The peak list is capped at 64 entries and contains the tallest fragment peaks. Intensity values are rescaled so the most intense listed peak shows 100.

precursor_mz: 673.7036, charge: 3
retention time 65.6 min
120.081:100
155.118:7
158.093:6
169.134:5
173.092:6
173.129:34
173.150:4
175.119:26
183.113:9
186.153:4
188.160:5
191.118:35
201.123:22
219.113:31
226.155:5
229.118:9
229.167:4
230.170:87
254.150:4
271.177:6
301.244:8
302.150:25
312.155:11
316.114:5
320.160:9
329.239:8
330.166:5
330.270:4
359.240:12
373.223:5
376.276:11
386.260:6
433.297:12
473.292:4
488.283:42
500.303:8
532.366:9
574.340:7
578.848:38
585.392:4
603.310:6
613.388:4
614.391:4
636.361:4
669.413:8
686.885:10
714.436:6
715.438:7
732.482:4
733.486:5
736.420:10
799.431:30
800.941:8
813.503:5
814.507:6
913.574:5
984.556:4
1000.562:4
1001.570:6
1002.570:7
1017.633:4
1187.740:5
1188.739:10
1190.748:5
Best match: FATVEVTDK(tmt)PVDEALR - firm
Modifications: a TMT 6/10/11-plex tag on K9
Precursor error: +0.1 ppm
Explained intensity: 75%
Bond coverage: 12 of 15
Protein: Heme-binding protein 1 (Hebp1, Q9R257)
Location: 41-56
Taxon: Mus musculus
Measured neutral mass: 2018.089 Da
Peak identities:
| m/z | ion |
|---|---|
| 175.12 | y1+ |
| 359.24 | y3+ |
| 488.28 | y4+ |
| 603.31 | y5+ |
| 799.43 | y7+ |
| 578.85 | y8++ |
| 636.36 | y9++ |
| 686.89 | y10++ |
| 736.42 | y11++ |
| 800.94 | y12++ |
| 219.11 | b2+ |
| 320.16 | b3+ |
| 158.09 | y1-NH3+ |
| 271.18 | y2-NH3+ |
| 302.15 | b3-H2O+ |
| 191.12 | a2+ |
| 173.09 | int AT |
| 173.13 | int TV-CO |
| 183.11 | int TV-H2O |
| 201.12 | int TV |
| 229.12 | int VE |
| 312.16 | int PVD |
| 316.11 | int DEA |
| 330.17 | int TVE |
| 473.29 | int DK(tmt) |
| 574.34 | int TDK(tmt) |
| 669.41 | int DK(tmt)PV |
| 120.08 | immonium F |
| 230.17 | intact tag |

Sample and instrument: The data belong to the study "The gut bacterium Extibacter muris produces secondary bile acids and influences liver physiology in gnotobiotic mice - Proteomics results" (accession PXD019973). Species: Mus musculus. Recorded for this sample: material: liver. The digestion used trypsin. The measurements were made on Q Exactive HF.